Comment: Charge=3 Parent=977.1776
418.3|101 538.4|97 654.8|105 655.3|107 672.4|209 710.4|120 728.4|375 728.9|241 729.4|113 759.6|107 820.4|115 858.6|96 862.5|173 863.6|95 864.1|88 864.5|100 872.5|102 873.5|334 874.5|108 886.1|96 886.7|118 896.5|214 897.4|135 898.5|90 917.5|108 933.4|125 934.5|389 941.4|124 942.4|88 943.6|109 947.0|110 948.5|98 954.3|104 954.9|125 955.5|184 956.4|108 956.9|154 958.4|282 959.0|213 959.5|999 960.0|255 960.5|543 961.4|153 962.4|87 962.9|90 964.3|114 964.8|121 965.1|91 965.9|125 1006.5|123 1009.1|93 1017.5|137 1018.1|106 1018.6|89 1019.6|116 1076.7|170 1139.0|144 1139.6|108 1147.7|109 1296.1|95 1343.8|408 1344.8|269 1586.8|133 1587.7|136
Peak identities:
418.3	b1
672.4	y13(2+)
710.4	y6
728.4	b10(2+)
896.5	b5
897.4	b5 iso1
947.0	b15-H2O(2+)
1017.5	y19(2+)
1019.6	y9
1076.7	y10
1139.6	y21(2+)
1147.7	y11
1343.8	y13
1344.8	y13 iso1
1586.8	b11
1587.7	b11 iso1
Sequences that fit: {"(itraq8)-IYAEDPSNNFMPVAGPLVHLSTPR": "90%"}
Formula: C125[13C]7H205N34[15N]O38S
Monoisotopic mass: 2928.5111 Da
Backbone bonds with an ion: 9 of 23
Organism: Homo sapiens
Measured neutral mass: 2928.511 Da
Order not shown by the fragments: Y2-A3, E4-D5, P6-F10, P12-V13, P16-V18, H19-R24

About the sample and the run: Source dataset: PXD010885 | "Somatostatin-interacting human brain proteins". This one is from Homo sapiens. The sample: material: brain frontal lobe extract; clinical group: non-dementia postmortem; extract: streptavidin affinity capture eluate with biotinylated somatostatin peptide baits; mixed baits: SST28, SST14, SST14Δ7–10 control. Digestion of the proteins employed trypsin. Setup: Orbitrap Fusion ETD, CID. Fragments were measured at unit resolution, so match them within 0.5 m/z.